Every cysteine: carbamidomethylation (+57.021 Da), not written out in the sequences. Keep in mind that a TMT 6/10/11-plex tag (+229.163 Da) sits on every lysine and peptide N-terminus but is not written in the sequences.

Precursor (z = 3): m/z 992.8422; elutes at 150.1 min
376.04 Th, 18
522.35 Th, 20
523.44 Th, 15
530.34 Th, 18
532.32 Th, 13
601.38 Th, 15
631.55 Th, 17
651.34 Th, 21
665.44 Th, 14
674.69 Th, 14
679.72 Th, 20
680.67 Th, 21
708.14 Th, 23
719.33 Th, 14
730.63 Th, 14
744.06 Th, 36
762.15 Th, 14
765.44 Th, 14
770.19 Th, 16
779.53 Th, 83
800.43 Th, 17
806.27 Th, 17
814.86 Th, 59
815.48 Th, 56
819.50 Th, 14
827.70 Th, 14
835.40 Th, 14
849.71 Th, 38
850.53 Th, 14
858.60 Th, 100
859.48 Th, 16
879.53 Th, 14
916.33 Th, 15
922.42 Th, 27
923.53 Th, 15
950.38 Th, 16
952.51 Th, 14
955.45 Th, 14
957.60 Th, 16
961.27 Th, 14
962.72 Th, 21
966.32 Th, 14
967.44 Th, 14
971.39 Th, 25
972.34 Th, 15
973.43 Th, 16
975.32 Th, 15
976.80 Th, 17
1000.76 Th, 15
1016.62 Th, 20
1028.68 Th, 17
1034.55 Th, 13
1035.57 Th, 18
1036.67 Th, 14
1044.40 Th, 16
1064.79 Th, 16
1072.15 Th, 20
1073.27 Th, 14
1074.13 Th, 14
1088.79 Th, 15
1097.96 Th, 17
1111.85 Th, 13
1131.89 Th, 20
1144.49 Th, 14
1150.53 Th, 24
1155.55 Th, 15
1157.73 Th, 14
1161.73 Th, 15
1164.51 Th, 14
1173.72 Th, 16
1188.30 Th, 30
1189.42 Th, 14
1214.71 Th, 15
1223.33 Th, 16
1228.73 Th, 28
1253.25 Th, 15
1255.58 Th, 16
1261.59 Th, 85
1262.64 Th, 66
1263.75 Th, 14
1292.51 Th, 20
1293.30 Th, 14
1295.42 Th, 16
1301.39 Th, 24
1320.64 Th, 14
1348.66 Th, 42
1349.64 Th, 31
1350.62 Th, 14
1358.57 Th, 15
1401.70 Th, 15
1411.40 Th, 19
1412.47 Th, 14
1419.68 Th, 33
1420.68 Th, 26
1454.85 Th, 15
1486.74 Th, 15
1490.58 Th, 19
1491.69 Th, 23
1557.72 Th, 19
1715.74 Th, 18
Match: RLSLESEGAGEGAAASPELSALEEAFR, near certain
Calculated mass: 2975.5039 Da
Intensity explained: 41%
Bond coverage: 11 of 26
Protein match: Tubulin polymerization-promoting protein (TPPP, O94811)
Protein positions: 30-56
Residues the ladder does not order: R1-E7, G8-A13, A21-L22, E24-R27
Interpreted peaks:
y4 522.35
y5 651.34
b13++ 744.06
b14++ 779.53
b15++ 814.86
y7 835.40
b16-H2O++ 849.71
b16++ 858.60
y8 922.42
y8 iso1 923.53
y20++ 967.44
b18++ 971.39
a7 1016.62
y9 1035.57
y9 iso1 1036.67
b9-NH3 1155.55
y10 1164.51
y11 1261.59
y11 iso1 1262.64
y12 1348.66
y12 iso1 1349.64
b26++ or y13-H2O 1401.70
y13 1419.68
y13 iso1 1420.68
b13 1486.74
b14 1557.72

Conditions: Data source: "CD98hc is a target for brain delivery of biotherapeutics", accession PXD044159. This sample is of Homo sapiens origin. Peptides were generated by digestion with trypsin. Mass spectrometer: Orbitrap Fusion. Fragmentation method: CID. Low-resolution MS/MS; allow 0.5 m/z on fragment masses.